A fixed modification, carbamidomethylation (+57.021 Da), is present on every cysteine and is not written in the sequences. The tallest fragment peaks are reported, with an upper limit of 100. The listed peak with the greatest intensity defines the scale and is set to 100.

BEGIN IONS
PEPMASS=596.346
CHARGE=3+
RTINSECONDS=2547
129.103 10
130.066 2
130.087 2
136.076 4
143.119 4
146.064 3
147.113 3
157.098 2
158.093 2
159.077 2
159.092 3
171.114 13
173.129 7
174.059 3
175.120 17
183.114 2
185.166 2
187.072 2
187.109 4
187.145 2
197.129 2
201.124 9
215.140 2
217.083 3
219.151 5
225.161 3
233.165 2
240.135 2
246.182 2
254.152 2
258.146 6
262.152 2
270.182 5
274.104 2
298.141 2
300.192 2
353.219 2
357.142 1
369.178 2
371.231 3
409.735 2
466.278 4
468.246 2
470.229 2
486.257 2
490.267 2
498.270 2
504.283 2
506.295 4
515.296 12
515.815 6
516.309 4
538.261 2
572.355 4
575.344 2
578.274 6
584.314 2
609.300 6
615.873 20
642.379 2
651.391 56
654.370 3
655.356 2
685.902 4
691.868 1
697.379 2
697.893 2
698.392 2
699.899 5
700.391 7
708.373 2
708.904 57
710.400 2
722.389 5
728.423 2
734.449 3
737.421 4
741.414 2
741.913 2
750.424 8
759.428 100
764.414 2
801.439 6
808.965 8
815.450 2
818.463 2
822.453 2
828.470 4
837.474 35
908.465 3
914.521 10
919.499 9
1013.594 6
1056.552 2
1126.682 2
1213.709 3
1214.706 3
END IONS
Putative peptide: LGVTN(deam)ASLVLFRPGSVR (confident, 99%)
Elemental formula: C80H135N23O23 | Theoretical neutral mass: 1786.0101 Da | Explained intensity: 78% | Bond coverage: 12 of 16 | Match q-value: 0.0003 | From protein: Limbic system-associated membrane protein (LSAMP, Q13449) | Location: 296-312 | Species: Homo sapiens | Precursor neutral mass: 1786.016 Da | Residues whose order the peaks leave open: F11-R12, P13-V16
Interpreted peaks:
129.103  internal GV-CO
143.119  a2
157.098  internal GV
158.093  y1-NH3
159.077  internal AS
171.114  b2
173.129  internal VT-CO
175.120  y1
183.114  internal VT-H2O
187.072  internal N(deam)A
187.109  internal SV
201.124  internal VT
217.083  internal TN(deam)
240.135  internal GVT-H2O
258.146  internal GVT
270.182  b3
274.104  internal N(deam)AS
300.192  internal SLV
353.219  b4-H2O
371.231  b4
409.735  y7++
466.278  y8++
468.246  b5-H2O
486.257  b5
498.270  y5-NH3
515.296  y5
515.815  y9++
572.355  y10++
615.873  y11++
642.379  y12-H2O++
651.391  y12++
654.370  y6-NH3
699.899  y13-H2O++
700.391  y13-NH3++
708.904  y13++
750.424  y14-H2O++
759.428  y14++
801.439  y7-NH3
808.965  y15++
818.463  y7
828.470  y16-H2O++
837.474  y16++
914.521  y8-NH3
1013.594  y9-NH3
1126.682  y10-NH3
1213.709  y11-NH3
1214.706  y11-NH3 isotope

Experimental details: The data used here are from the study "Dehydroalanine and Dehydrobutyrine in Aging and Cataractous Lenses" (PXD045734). Taxon: Homo sapiens. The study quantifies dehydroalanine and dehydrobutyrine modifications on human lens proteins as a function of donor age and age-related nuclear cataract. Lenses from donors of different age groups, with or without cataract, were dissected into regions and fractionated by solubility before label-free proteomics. Sample details: material: lens fiber cells; extract: urea-insoluble fraction. Proteins were proteolysed with trypsin. Instrument used: Q Exactive. Fragmentation used: HCD.